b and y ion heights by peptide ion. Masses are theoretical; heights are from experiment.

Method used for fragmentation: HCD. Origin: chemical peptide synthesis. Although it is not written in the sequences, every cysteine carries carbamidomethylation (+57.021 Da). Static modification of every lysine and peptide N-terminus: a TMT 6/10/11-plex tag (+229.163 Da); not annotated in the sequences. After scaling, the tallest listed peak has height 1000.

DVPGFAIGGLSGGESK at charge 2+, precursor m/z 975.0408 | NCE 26
345.197|420 = b(1)
376.276|130 = y(1)
444.266|1000 = b(2)
463.308|180 = y(2)
541.318|40 = b(3)
592.350|20 = y(3)
598.340|50 = b(4)
649.372|40 = y(4)
706.393|110 = y(5)
745.408|140 = b(5)
753.412|310 = y(14)(2+)
793.425|160 = y(6)
802.946|70 = y(15)(2+)
816.445|170 = b(6)
906.509|40 = y(7)
929.529|220 = b(7)
963.531|80 = y(8)
986.551|50 = b(8)
1020.552|340 = y(9)
1043.572|30 = b(9)
1133.636|120 = y(10)
1156.656|50 = b(10)
1204.673|90 = y(11)
1243.688|30 = b(11)
1300.710|10 = b(12)
1351.742|20 = y(12)
1408.763|40 = y(13)
1486.774|40 = b(14)
1505.816|370 = y(14)
1573.806|20 = b(15)
1604.885|60 = y(15)

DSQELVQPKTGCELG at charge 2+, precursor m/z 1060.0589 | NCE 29
345.197|270 = b(1)
432.229|60 = b(2)
560.288|110 = b(3)
689.330|380 = b(4)
742.430|270 = b(9)(2+)
792.953|260 = b(10)(2+)
802.414|420 = b(5)
821.464|90 = b(11)(2+)
901.483|750 = b(6)
966.001|540 = b(13)(2+)
1022.543|390 = b(14)(2+)
1029.541|870 = b(7)
1090.576|1000 = y(8)
1218.635|320 = y(9)
1317.703|160 = y(10)
1430.787|80 = y(11)
1559.830|60 = y(12)
1774.921|40 = y(14)

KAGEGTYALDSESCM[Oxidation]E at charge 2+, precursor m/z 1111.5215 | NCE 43
148.060|41 = y(1)
295.096|500 = y(2)
455.126|122 = y(3)
587.428|857 = b(1)
618.853|1000 = b(8)(2+)
658.465|276 = b(2)
675.395|153 = b(9)(2+)
715.487|163 = b(3)
732.909|755 = b(10)(2+)
776.425|92 = b(11)(2+)
840.946|41 = b(12)(2+)
844.529|347 = b(4)
901.551|204 = b(5)
1002.598|265 = b(6)
1165.662|286 = b(7)
1236.699|224 = b(8)
1349.783|61 = b(9)
1464.810|92 = b(10)

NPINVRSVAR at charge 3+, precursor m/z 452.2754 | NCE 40
175.119|460 = y(1)
246.156|50 = y(2)
294.682|20 = y(5)(2+)
344.213|1000 = b(1)
345.224|170 = y(3)
401.238|20 = y(7)(2+)
432.257|230 = y(4)
441.266|90 = b(2)
457.780|10 = y(8)(2+)
462.285|70 = b(6)(2+)
505.801|40 = b(7)(2+)
506.307|320 = y(9)(2+)
554.350|100 = b(3)
555.335|70 = b(8)(2+)
590.854|50 = b(9)(2+)
668.393|130 = b(4)
801.469|20 = y(7)
1011.606|20 = y(9)

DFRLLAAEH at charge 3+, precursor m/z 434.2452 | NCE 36
156.077|1000 = y(1)
285.119|60 = y(2)
324.687|160 = b(3)(2+)
345.197|530 = b(1)
356.156|30 = y(3)
381.229|40 = b(4)(2+)
427.194|50 = y(4)
437.771|140 = b(5)(2+)
473.290|280 = b(6)(2+)
478.769|120 = y(8)(2+)
492.266|170 = b(2)
508.808|240 = b(7)(2+)
540.278|30 = y(5)
573.329|330 = b(8)(2+)
1016.609|40 = b(7)